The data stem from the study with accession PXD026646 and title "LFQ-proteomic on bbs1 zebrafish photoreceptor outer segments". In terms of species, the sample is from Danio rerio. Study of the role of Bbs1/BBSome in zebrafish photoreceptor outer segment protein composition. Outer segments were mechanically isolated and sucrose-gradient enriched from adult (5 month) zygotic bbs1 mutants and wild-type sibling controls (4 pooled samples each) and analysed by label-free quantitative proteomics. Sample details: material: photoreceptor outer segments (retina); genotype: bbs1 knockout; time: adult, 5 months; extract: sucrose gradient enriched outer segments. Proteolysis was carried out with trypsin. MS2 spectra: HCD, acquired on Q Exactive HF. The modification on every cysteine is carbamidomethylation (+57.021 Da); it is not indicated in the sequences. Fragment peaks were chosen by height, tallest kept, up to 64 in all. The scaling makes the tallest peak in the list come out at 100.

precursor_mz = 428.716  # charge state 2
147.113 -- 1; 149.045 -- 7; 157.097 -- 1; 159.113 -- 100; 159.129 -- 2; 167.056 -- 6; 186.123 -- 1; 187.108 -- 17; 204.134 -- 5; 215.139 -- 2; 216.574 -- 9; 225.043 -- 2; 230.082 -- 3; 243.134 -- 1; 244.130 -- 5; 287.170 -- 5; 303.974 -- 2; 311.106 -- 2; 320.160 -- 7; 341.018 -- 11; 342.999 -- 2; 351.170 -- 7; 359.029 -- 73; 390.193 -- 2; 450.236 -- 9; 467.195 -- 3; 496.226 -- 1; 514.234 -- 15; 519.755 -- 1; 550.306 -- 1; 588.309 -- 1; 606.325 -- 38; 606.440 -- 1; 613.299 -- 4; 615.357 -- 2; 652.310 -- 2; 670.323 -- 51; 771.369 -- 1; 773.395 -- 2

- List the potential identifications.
  SVGVYM[+15.9949]GK (confidence 99%)

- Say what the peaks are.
  y1 (147.113); int VG (157.097); a2 (159.113); y2-H2O (186.123); b2 (187.108); y2 (204.134); b3 (244.130); y3-CH4SO (287.170); int YM[+15.9949] (311.106); int GVY (320.160); y3 (351.170); y4-CH4SO (450.236); int GVYM[+15.9949] (467.195); y4-H2O (496.226); y4 (514.234); y6-CH4SO (606.325); y5 (613.299); y6 (670.323)

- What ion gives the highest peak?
  mz=159.113; ion=a2; description=the first 2 residues (SV), charge 1+, minus CO

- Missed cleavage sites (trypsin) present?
  It has none.

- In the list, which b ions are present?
  b2 and b3.

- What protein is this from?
  S-arrestin (saga, Q6NUV2), residues 16 to 23 (other genes whose proteins hold it: 1).